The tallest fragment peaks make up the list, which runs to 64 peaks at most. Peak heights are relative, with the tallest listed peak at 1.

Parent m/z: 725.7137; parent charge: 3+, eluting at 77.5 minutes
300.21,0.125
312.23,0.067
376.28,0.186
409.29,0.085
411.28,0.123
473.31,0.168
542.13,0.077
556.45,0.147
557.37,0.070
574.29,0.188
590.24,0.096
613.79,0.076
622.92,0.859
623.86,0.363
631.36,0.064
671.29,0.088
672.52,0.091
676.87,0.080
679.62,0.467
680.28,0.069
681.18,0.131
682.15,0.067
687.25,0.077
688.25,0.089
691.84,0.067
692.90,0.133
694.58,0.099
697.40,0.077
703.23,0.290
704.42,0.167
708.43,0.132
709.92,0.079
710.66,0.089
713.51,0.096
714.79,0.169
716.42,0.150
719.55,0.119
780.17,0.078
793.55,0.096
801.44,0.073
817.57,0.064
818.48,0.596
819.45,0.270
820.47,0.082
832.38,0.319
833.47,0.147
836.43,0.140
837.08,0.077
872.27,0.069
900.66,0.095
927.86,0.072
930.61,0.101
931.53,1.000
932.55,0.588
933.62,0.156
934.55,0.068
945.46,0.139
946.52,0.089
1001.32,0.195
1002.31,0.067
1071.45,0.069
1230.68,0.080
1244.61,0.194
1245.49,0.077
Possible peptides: {"[+229.1629]-VINFDLPSDIEEYVHR": "99%"}
PTMs: a TMT 6/10/11-plex tag on the N-terminus; Molecular formula: C96[13C]4H152N23[15N]O30; Mass error: -0.8 ppm; Share of listed intensity explained: 51%; Observed mass: 2174.119 Da; Order not shown by the fragments: V1-N3, F4-D5, P7-D9
Ions assigned: 312.23 y2 | 411.28 y3 | 574.29 y4 | 832.38 y6 | 945.46 y7 | 473.31 y7++ | 1244.61 y10 | 622.92 y10++ | 679.62 y11++ | 556.45 b3 | 818.48 b5 | 931.53 b6 | 1230.68 b9 | 672.52 b10++ | 1001.32 b15++ | 613.79 y10-H2O++ | 557.37 b3 isotope | 819.45 b5 isotope | 833.47 y6 isotope | 946.52 y7 isotope | 1245.49 y10 isotope

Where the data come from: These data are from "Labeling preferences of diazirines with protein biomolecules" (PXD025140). The sample originates from Homo sapiens. Sample details: strain: SK-N-SH; material: cells; extract: streptavidin enrichment of probe-labelled proteins, tryptic peptides; fraction: fraction 3. Proteins were proteolysed with trypsin. The measurements used Orbitrap Fusion as the mass spectrometer and CID for fragmentation. Fragment masses are of low resolution, good to about 0.5 m/z.